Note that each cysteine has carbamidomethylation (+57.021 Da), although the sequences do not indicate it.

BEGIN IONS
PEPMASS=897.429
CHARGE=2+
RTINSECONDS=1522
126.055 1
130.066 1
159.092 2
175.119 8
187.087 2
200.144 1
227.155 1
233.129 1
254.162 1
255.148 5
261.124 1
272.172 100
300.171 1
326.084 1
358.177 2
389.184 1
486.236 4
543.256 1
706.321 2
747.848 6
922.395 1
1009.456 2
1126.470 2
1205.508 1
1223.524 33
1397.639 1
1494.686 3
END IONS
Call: WIPPYQGYSESVDPR, probability 90%
Modified residues: none
Monoisotopic mass: 1792.8420 Da
Explained intensity: 76%
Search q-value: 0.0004
Source protein: Lactoperoxidase (LPO, P22079)
Position in protein: 441-455
Species: Homo sapiens
Measured neutral mass: 1792.843 Da
Residues the ladder does not order: W1-I2, P4-Q6, G7-D13
Peaks accounted for: {"y2": 272.172, "y1": 175.119, "y13^2": 747.848, "y2-NH3": 255.148, "int(PPYQ)": 486.236, "y13": 1494.686, "y9": 1009.456, "int(PPY)": 358.177, "int(PPYQGY)": 706.321, "immonium W": 159.092, "y2-H2O": 254.162, "b2": 300.171, "int(PY-CO)": 233.129, "y12": 1397.639, "int(PYQ)": 389.184, "int(PY)": 261.124, "int(PPYQG)": 543.256}

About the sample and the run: The sample is from Homo sapiens. Sample conditions: material: sputum. Enzyme used for proteolysis: trypsin. Spectra from Q Exactive HF.